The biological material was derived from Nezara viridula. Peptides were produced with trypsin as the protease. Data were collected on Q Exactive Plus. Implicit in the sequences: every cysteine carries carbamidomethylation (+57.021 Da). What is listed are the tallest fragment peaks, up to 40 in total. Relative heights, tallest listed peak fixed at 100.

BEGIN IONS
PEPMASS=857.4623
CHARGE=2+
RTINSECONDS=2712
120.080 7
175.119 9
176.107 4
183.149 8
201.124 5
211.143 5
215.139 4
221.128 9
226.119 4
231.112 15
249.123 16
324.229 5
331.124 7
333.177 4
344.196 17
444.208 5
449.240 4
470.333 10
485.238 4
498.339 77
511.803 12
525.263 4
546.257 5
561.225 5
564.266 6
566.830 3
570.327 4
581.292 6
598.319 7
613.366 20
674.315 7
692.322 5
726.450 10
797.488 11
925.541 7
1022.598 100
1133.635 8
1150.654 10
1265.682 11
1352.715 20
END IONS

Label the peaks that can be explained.
immonium F	120.080
y1	175.119
int PL-CO	183.149
int IS	201.124
int PL	211.143
int TI	215.139
a2	221.128
int QP	226.119
b2-H2O	231.112
b2	249.123
int PLL	324.229
int SDQ	331.124
b3-H2O	344.196
int ISDQ	444.208
b4	449.240
y4	498.339
y9++	511.803
int PQAID	525.263
b5-H2O	546.257
b5	564.266
y10-H2O++	566.830
y5	613.366
b6-H2O	674.315
b6	692.322
y6	726.450
y7	797.488
y8	925.541
y9	1022.598
y10-NH3	1133.635
y10	1150.654
y11	1265.682
y12	1352.715

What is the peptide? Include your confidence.
FTISDQPQAIDPLLR
Assignment confidence: very strong

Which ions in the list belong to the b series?
b2, b4, b5 and b6.

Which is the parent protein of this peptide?
Cullin-associated NEDD8-dissociated protein 1 (NEZAVI_LOCUS14288, A0A9P0MXR8), residues 991 to 1005.

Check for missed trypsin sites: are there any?
It has none.